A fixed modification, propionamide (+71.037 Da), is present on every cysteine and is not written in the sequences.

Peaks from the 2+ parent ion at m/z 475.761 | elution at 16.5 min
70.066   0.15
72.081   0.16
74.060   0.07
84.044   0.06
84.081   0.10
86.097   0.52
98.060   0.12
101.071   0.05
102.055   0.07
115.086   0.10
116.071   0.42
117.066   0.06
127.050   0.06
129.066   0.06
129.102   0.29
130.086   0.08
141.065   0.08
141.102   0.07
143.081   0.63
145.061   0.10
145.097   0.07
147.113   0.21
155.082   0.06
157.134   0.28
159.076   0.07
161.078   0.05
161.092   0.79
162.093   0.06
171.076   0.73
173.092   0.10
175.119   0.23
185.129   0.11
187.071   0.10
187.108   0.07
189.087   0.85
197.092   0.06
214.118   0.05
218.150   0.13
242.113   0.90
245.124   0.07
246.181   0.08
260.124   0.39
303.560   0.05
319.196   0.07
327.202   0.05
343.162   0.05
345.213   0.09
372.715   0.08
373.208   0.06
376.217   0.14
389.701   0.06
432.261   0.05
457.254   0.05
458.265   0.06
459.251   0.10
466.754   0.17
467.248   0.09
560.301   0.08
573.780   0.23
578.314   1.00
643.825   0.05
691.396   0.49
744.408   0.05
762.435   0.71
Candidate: STAITTGTAK, 99%
PTMs: none
Chemical formula: C39H71N11O16
Monoisotopic mass: 949.5080 Da
Explained intensity: 71%
Source protein: RALY heteroous nuclear ribonucleoprotein (RALY, A0AAA9S4Z0)
Organism: Bos taurus
Precursor neutral mass: 949.507 Da
Peak identities: 74.060 is immonium T, 84.081 is immonium K-17, 86.097 is immonium L/I, 129.102 is y1-18, 130.086 is y1-17, 141.065 is internal-TG-18, 145.097 is internal-TA-28, 147.113 is y1, 155.082 is internal-TA-18, 157.134 is internal-AI-28, 159.076 is internal-TG, 161.092 is a2, 162.093 is a2 M+1, 171.076 is b2-18, 173.092 is internal-TA, 185.129 is internal-AI, 189.087 is b2, 218.150 is y2, 242.113 is b3-18, 260.124 is b3, 319.196 is y3, 345.213 is a4, 372.715 is y8-18^2, 373.208 is b4, 376.217 is y4, 466.754 is prec-18^2, 467.248 is prec-17^2, 560.301 is y6-18, 578.314 is y6, 691.396 is y7, 762.435 is y8

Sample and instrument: The sample is from Bos taurus. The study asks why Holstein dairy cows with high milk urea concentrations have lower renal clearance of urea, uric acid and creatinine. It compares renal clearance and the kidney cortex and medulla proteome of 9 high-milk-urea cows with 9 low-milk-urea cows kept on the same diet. Sample details: strain: German Holstein; material: kidney cortex and medulla; medium: total mixed ration, 15% crude protein. Peptides were produced with trypsin as the protease. Measurements were performed with Q Exactive HF as the instrument.